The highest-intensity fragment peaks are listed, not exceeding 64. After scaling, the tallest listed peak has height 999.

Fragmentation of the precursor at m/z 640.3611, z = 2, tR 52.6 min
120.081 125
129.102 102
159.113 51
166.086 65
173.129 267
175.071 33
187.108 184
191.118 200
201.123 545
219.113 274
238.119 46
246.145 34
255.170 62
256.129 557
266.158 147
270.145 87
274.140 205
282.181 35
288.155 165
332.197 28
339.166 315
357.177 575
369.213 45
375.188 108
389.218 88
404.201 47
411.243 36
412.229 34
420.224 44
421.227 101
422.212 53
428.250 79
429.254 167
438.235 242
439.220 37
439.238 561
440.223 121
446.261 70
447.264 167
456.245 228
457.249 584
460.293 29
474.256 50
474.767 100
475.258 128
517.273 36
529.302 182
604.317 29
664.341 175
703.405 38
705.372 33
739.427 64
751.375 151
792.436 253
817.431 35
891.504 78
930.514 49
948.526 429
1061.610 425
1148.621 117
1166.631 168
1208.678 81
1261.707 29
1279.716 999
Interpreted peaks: 517.27 y4+; 664.34 y5+ +F; 792.44 y6+ +K; 891.50 y7+ +V; 446.26 y7++; 948.53 y8+ +G; 474.77 y8++; 1061.61 y9+ +I; 1208.68 y10+ +F; 219.11 b2+ +AF; 332.20 b3+ +I; 389.22 b4+ +G; 1148.62 b10+; 930.51 y8-H2O+; 191.12 a2+; 1279.72 precursor+; 120.08 immonium F
Possible peptides: {"AFIGVKFRNDL": "firm, 99%"}
Modified residues: none
Elemental formula: C60H94N16O15
Calculated monoisotopic mass: 1278.7085 Da
Mass error: -0.6 ppm
Matched intensity: 33%
Backbone bonds with an ion: 8 of 10
Organism: Homo sapiens
Neutral mass: 1278.708 Da
Order not shown by the fragments: R8-D10

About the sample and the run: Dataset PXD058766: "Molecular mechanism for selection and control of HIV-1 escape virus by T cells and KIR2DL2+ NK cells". Organisms in this study: Homo sapiens and Human immunodeficiency virus 1. The peptides under study were measured in the absence of a protease digestion step. Spectrometer: Q Exactive HF.